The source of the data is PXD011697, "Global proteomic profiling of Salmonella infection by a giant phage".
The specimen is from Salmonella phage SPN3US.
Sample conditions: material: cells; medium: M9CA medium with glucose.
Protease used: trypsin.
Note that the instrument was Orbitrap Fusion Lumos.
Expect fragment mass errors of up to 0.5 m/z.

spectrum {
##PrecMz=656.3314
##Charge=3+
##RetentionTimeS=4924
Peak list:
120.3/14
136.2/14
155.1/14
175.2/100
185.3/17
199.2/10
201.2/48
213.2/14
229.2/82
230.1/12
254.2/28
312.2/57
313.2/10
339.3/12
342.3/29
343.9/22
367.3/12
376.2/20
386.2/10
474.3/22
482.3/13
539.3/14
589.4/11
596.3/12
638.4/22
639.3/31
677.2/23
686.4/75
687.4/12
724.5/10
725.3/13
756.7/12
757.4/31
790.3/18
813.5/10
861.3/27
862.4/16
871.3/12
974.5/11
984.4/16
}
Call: VEILPM[Oxidation]MYLALSYDHR (tentative, 50%) / VEILPMM[Oxidation]YLALSYDHR (tentative, 45%)
Precursor neutral mass: 1965.972 Da
Labelled peaks for the first candidate: 175.2 y1 | 229.2 b2 | 312.2 y2 | 201.2 a2 | 342.3 b3 | 677.2 y5 | 790.3 y6 | 136.2 imm Y | 339.3 y5^2+ | 974.5 y8 | 589.4 b10^2+ | 813.5 y13^2+